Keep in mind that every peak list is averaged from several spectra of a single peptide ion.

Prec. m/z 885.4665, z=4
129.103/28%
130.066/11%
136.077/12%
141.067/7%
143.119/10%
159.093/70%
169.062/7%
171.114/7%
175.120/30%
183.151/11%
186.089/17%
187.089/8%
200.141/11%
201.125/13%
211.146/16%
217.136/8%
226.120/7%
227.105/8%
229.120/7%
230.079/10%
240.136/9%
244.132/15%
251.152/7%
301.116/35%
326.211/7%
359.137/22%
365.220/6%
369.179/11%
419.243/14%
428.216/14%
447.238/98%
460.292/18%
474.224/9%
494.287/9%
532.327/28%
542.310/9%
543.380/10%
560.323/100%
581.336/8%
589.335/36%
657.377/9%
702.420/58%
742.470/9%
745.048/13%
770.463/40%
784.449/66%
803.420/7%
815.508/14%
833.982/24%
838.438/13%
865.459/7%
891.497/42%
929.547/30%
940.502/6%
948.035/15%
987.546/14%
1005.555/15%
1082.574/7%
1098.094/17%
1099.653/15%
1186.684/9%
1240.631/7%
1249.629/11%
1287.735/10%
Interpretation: DGWLTIQHGKPTKVNNFWETSGLNILETLAR
P(correct): 90%
Runners-up: nothing close
Modified residues: none | Formula: C160H248N44O47 | Protein match: Fatty acid metabolism regulator protein (fadR, P0A8V6) | Protein positions: 58-88
Labelled peaks:
175.120,y1 +R
460.292,y4 +TLA
589.335,y5 +E
702.420,y6 +L
815.508,y7 +I
929.547,y8 +N
1099.653,y10 +GL
1186.684,y11 +S
1287.735,y12 +T
359.137,b3 +DGW
159.093,immonium W

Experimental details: Sampled organism(s): Escherichia coli. These are HCD spectra.